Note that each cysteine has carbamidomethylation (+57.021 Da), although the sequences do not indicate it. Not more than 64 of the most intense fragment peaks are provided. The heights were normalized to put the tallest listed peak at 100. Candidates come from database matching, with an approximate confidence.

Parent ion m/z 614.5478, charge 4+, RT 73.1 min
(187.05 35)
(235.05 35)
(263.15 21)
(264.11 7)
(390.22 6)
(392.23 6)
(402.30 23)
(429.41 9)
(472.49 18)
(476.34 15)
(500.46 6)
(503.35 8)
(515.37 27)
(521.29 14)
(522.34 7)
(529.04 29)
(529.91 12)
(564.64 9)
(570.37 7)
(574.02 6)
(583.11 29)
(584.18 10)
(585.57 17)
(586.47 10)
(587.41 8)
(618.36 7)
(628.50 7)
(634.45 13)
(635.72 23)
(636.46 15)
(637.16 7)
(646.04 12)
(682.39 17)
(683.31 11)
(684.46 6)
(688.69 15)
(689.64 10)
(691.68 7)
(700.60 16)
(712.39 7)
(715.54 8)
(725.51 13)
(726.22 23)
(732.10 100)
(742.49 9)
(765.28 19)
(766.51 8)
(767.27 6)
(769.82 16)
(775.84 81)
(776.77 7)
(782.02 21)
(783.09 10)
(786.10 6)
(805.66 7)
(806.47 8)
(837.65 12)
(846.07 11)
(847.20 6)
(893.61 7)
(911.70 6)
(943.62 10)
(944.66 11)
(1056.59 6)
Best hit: MMEEIMKYETLISNHESTIR (prob. 0.99)
PTMs: none
Formula: C104H171N27O35S3
Calculated mass: 2454.1593 Da
Share of listed intensity explained: 49%
Bonds covered: 11 of 19
Precursor neutral mass: 2454.162 Da
Stretches of unproven order: Y8-T10, S13-N14, H15-E16, S17-R20
Peak assignments: y(4) 476.34, y(6) 742.49, y(8) 943.62, y(8)(2+) 472.49, y(10)(2+) 585.57, y(13)(2+) 782.02, y(14)(2+) 846.07, y(14)(3+) 564.64, y(15)(2+) 911.70, y(16)(3+) 646.04, y(18)(3+) 732.10, y(19)(3+) 775.84, b(2) 263.15, b(3) 392.23, b(4) 521.29, b(5) 634.45, b(6) 765.28, b(7) 893.61, a(2) 235.05, b(8)(2+) or y(9)(2+) 529.04, y(12)(2+) or b(11)(2+) 700.60

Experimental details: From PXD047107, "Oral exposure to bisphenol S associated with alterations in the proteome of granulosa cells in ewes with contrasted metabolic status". Sample species: Ovis aries. The digesting enzyme was trypsin. The experiment used LTQ Orbitrap Velos as its mass spectrometer. Fragment m/z values are accurate only to about 0.5.